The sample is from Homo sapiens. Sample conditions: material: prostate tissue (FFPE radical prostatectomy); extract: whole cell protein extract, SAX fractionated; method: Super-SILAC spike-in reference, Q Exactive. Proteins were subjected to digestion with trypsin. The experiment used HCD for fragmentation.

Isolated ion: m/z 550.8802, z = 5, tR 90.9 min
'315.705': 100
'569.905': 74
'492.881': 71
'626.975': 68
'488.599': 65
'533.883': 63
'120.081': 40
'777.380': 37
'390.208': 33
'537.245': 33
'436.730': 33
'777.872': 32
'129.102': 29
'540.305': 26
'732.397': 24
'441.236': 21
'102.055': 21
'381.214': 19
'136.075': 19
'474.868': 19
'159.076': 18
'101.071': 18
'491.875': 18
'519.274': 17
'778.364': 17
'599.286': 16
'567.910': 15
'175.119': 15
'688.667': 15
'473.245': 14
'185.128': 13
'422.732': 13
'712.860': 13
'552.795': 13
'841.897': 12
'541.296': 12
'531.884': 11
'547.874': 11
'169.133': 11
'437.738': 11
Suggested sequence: FRHVFGQPVKNDQC[Carbamidomethyl]YEDIRVSR
Probability: 0.90
Alternative assignments: none
Calculated mass: 2749.3507 Da | Precursor error: +5.1 ppm | Taxon: Homo sapiens | Residues the ladder does not order: F1-H3, G6-Q7, P8-V9, K10-Q13, E16-D17, I18-S21
Annotation:
- 315.705: y5++
- 626.975: y15+++
- 120.081: immonium F
- 436.730: b7++
- 540.305: b4+
- 441.236: b3+
- 102.055: immonium E
- 136.075: immonium Y
- 101.071: immonium Q
- 519.274: y8++
- 599.286: y9++
- 175.119: y1+
- 688.667: y17+++
- 841.897: y13++
- 437.738: y7++